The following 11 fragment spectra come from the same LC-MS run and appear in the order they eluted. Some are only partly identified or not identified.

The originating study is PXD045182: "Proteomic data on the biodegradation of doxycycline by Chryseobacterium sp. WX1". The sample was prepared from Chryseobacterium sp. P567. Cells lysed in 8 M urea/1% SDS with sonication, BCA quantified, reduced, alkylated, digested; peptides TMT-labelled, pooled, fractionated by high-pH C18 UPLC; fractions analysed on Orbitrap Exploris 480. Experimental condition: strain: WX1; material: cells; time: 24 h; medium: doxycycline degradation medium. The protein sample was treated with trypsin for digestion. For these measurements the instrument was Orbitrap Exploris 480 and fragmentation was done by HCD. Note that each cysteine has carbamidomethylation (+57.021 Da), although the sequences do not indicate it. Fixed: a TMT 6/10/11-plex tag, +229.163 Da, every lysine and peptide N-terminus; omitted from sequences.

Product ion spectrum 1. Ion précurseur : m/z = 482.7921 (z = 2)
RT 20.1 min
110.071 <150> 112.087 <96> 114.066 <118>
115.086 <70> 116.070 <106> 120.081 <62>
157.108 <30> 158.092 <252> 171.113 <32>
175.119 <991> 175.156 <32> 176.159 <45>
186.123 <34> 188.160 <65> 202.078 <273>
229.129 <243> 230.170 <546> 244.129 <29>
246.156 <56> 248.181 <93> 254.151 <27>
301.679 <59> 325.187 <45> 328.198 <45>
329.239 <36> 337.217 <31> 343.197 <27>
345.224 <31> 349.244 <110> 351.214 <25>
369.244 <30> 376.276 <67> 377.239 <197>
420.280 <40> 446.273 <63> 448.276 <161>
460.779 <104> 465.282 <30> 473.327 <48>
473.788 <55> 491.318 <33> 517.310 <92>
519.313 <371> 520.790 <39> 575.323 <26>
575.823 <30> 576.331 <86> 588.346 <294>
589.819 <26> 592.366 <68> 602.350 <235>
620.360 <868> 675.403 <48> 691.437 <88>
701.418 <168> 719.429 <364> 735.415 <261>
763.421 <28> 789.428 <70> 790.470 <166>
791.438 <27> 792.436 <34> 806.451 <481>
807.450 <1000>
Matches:
* FAATVAR: 95%
Share of listed intensity explained: 61% | Measured neutral mass: 963.570 Da
Assigned peaks:
  175.12 y1
  620.36 b4
  230.17 cleaved tag
  519.31 b3
  719.43 b5
  588.35 y6
  158.09 y1-NH3
  229.13 y2-NH3
  602.35 b4-H2O
  377.24 b1
  701.42 b5-H2O
  790.47 b6
  448.28 b2
  349.24 a1
  112.09 immonium R-NH3
  517.31 y5
  691.44 a5
  592.37 a4
  446.27 y4
  120.08 immonium F
  246.16 y2
  473.79 precursor-H2O++
  328.20 y3-NH3
  420.28 a2
  491.32 a3
  171.11 internal VA
  345.22 y3
  157.11 y1-H2O
  244.13 internal AAT
  343.20 internal AATV

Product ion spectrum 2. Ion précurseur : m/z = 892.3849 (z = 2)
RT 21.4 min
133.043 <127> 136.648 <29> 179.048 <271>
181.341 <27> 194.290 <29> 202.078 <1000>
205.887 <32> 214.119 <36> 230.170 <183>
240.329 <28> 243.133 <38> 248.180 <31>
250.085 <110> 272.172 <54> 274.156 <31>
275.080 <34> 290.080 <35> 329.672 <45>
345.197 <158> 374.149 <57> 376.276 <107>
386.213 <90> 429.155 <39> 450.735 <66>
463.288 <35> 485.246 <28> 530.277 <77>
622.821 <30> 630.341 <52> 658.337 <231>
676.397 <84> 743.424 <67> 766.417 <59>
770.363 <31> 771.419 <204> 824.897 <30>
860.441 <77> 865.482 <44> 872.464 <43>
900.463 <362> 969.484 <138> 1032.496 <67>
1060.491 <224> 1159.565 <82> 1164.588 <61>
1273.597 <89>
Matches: unassigned
Measured neutral mass: 1782.755 Da

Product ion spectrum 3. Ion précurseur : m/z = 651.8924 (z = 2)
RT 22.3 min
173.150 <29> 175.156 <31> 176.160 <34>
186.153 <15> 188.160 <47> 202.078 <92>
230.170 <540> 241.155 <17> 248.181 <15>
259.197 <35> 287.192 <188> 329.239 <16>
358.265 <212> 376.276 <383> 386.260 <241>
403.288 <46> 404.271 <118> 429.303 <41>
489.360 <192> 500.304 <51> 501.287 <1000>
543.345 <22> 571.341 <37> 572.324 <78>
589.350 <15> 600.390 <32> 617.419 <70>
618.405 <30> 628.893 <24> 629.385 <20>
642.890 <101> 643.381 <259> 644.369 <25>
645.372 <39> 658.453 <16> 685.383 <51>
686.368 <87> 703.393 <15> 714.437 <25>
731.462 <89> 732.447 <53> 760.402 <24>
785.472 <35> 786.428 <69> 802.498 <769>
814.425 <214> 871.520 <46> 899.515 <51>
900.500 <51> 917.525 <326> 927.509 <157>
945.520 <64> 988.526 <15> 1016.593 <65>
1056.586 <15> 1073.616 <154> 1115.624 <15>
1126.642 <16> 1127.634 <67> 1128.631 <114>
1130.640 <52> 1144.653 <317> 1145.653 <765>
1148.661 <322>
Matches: unidentified
Measured neutral mass: 1301.770 Da

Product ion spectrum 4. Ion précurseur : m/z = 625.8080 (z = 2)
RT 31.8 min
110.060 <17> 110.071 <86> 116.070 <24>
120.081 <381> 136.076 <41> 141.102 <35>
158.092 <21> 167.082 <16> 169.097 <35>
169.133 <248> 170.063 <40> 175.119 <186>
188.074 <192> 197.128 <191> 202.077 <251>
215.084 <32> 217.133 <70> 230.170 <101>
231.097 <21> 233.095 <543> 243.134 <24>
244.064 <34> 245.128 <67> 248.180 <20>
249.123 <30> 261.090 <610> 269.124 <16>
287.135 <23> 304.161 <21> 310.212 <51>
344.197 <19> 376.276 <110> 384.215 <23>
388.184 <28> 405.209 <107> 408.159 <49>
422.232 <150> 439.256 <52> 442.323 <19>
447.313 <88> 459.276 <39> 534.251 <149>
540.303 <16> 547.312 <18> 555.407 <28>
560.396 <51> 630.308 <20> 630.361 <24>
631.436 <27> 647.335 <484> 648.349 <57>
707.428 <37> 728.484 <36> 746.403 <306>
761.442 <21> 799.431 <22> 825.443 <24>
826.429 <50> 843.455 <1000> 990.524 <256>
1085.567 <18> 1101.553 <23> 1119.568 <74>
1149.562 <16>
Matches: unknown
Measured neutral mass: 1249.601 Da

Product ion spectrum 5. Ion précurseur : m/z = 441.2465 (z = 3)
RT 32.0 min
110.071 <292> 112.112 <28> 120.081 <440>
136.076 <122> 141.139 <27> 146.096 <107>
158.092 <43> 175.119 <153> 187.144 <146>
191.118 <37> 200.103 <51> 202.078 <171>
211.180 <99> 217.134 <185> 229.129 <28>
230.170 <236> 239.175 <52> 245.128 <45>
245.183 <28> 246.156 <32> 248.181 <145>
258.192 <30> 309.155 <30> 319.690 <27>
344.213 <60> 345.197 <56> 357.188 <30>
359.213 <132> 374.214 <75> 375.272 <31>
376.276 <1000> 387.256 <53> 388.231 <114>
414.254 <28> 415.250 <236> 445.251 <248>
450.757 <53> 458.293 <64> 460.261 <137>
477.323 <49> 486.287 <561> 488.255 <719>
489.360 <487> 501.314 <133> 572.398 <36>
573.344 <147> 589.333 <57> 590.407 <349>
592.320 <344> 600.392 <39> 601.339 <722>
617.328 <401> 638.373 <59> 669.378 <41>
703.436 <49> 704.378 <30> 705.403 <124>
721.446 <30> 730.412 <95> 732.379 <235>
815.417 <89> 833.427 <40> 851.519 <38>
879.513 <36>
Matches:
* NAAMLFAQAR: 99%
Share of listed intensity explained: 34% | Measured neutral mass: 1320.718 Da
Assigned peaks:
  486.29 b3
  120.08 immonium F
  617.33 b4
  592.32 y5
  445.25 y4
  230.17 cleaved tag
  415.25 b2
  175.12 y1
  705.40 y6
  730.41 b5
  374.21 y3
  458.29 a3
  344.21 b1
  589.33 a4
  387.26 a2
  158.09 y1-NH3
  246.16 y2
  357.19 y3-NH3
  229.13 y2-NH3

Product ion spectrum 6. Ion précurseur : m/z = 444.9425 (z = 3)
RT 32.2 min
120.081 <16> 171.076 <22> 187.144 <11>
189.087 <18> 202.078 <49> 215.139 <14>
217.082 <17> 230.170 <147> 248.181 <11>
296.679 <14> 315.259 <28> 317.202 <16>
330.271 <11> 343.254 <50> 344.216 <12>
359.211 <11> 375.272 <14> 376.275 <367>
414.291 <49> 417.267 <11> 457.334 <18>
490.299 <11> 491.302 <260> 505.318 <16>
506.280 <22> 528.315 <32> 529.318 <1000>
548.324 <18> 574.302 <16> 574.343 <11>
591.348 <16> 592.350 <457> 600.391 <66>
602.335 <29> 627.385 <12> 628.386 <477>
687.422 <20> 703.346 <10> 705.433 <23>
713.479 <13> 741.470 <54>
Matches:
* IADVITDK: 98%
Share of listed intensity explained: 90% | Measured neutral mass: 1331.806 Da
Assigned peaks:
  529.32 b3
  628.39 b4
  592.35 y3
  376.28 y1
  491.30 y2
  230.17 cleaved tag
  600.39 a4
  741.47 b5
  343.25 b1
  414.29 b2
  315.26 a1
  705.43 y4
  687.42 y4-H2O
  189.09 internal TD-CO
  217.08 internal TD
  296.68 y3++
  215.14 internal IT
  713.48 a5
  344.22 y4-H2O++
  187.14 internal IT-CO
  574.34 y3-H2O

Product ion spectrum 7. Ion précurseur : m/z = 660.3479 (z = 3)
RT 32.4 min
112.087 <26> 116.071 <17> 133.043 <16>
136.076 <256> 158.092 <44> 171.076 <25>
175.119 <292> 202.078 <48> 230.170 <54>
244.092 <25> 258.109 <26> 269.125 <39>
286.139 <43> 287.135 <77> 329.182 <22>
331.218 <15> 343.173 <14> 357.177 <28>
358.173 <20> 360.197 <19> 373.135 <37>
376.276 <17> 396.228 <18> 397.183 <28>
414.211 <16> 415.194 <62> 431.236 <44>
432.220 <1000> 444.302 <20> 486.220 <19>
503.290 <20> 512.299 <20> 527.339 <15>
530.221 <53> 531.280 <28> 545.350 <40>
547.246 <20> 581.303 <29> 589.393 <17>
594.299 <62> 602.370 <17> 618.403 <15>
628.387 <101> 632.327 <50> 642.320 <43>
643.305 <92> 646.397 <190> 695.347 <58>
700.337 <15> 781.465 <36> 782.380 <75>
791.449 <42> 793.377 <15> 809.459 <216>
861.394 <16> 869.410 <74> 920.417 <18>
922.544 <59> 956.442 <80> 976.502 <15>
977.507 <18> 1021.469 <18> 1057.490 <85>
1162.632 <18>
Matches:
* TLTTYLTSSSTYANAR: 99%
Share of listed intensity explained: 48% | Measured neutral mass: 1978.022 Da
Assigned peaks:
  175.12 y1
  136.08 immonium Y
  809.46 b5
  646.40 b4
  628.39 b4-H2O
  1057.49 y10
  956.44 y9
  782.38 y7
  869.41 y8
  594.30 y5
  922.54 b6
  695.35 y6
  230.17 cleaved tag
  158.09 y1-NH3
  431.24 y4
  791.45 b5-H2O
  545.35 b3
  781.47 a5
  112.09 immonium R-NH3
  444.30 b2
  360.20 y3
  414.21 y4-NH3
  618.40 a4
  331.22 b1
  527.34 b3-H2O
  343.17 y3-NH3

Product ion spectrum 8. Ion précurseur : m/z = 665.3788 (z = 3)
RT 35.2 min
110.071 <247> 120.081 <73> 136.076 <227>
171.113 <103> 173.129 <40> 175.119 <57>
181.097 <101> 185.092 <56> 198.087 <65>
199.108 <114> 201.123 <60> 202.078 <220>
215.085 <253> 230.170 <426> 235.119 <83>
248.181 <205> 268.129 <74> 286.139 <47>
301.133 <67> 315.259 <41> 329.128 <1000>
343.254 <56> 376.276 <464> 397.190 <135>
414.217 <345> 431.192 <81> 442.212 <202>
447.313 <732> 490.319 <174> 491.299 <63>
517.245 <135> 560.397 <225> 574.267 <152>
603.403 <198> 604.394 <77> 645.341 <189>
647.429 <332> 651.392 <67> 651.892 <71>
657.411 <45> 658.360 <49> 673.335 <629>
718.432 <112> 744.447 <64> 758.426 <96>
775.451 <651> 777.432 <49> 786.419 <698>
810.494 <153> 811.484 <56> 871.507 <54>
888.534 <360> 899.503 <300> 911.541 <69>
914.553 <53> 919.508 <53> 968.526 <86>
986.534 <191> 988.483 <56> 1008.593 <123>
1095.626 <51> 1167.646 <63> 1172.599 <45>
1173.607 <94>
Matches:
* DGDGVLISPTYSIAK: 99%
Share of listed intensity explained: 48% | Measured neutral mass: 1993.115 Da
Assigned peaks:
  447.31 y2
  786.42 b6
  673.34 b5
  376.28 y1
  230.17 cleaved tag
  647.43 y4
  899.50 b7
  136.08 immonium Y
  560.40 y3
  986.53 b8
  645.34 a5
  810.49 y5
  574.27 b4
  517.25 b3
  1008.59 y7
  758.43 a6
  968.53 b8-H2O
  268.13 internal SPT-H2O
  911.54 y6
  871.51 a7
  1095.63 y8
  286.14 internal SPT

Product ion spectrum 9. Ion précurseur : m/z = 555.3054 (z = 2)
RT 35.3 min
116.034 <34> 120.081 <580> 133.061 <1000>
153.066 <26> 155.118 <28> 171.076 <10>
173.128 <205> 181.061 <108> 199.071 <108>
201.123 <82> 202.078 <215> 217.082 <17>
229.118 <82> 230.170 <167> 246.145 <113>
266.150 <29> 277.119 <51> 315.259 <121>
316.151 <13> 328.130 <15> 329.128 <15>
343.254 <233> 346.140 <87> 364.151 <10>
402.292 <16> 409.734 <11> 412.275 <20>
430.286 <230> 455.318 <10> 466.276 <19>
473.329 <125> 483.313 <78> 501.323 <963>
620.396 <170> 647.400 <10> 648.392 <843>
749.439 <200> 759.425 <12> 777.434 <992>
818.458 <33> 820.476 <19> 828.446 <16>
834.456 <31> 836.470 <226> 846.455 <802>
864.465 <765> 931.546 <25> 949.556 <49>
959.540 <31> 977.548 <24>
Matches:
* ISAFESLN: 95%
Share of listed intensity explained: 93% | Measured neutral mass: 1108.596 Da
Assigned peaks:
  133.06 y1
  777.43 b5
  501.32 b3
  648.39 b4
  846.46 b6-H2O
  864.47 b6
  120.08 immonium F
  343.25 b1
  430.29 b2
  836.47 a6
  173.13 internal SL-CO
  749.44 a5
  620.40 a4
  230.17 cleaved tag
  473.33 a3
  315.26 a1
  246.15 y2
  199.07 internal ES-H2O
  346.14 internal FES-H2O
  201.12 internal SL
  229.12 y2-NH3
  483.31 b3-H2O
  277.12 internal FE
  949.56 a7
  116.03 y1-NH3
  959.54 b7-H2O
  977.55 b7
  412.28 b2-H2O
  217.08 internal ES
  402.29 a2
  316.15 y3-NH3
  759.43 b5-H2O
  364.15 internal FES

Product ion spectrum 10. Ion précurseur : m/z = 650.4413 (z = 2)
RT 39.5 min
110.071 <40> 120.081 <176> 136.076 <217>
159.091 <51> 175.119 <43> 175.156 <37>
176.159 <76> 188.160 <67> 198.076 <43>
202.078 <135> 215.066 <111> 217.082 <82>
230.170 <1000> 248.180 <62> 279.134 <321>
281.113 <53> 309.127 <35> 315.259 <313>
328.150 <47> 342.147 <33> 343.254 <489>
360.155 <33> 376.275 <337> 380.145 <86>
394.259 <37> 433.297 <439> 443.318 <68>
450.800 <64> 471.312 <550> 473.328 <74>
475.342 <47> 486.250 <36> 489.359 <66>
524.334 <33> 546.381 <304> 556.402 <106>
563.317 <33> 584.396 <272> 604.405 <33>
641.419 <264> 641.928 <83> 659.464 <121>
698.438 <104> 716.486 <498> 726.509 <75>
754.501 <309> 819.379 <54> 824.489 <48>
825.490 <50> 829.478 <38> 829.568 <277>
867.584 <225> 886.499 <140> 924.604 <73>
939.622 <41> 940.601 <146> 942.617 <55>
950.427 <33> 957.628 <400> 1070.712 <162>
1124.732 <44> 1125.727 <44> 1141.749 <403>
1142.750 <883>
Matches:
* IQLGLLGK: 95%
Share of listed intensity explained: 60% | Measured neutral mass: 1298.868 Da
Assigned peaks:
  230.17 cleaved tag
  471.31 b2
  716.49 y5
  343.25 b1
  433.30 y2
  957.63 y7
  376.28 y1
  315.26 a1
  754.50 b5
  546.38 y3
  829.57 y6
  584.40 b3
  641.42 b4
  867.58 b6
  940.60 y7-NH3
  659.46 y4
  556.40 a3
  641.93 precursor-NH3++
  726.51 a5
  924.60 b7
  443.32 a2

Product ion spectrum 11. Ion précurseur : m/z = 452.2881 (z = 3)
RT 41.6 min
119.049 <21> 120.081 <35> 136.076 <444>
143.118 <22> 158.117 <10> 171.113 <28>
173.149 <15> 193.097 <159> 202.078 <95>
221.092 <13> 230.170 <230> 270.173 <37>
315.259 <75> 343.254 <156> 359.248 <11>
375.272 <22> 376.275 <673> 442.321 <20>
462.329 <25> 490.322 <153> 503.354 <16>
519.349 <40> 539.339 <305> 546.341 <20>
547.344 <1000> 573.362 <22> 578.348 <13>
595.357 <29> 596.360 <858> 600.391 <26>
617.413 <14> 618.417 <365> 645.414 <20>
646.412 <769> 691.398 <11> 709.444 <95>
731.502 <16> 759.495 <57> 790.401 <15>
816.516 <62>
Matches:
* LFGVLGYK: 98%
Share of listed intensity explained: 94% | Measured neutral mass: 1353.842 Da
Assigned peaks:
  547.34 b3
  596.36 y3
  646.41 b4
  376.28 y1
  136.08 immonium Y
  618.42 a4
  539.34 y2
  230.17 cleaved tag
  193.10 internal GY-CO
  343.25 b1
  490.32 b2
  709.44 y4
  315.26 a1
  816.52 b6
  759.50 b5
  519.35 a3
  270.17 y2++
  120.08 immonium F
  171.11 internal LG
  462.33 a2
  143.12 internal LG-CO
  731.50 a5
  578.35 y3-H2O
  221.09 internal GY
  359.25 y1-NH3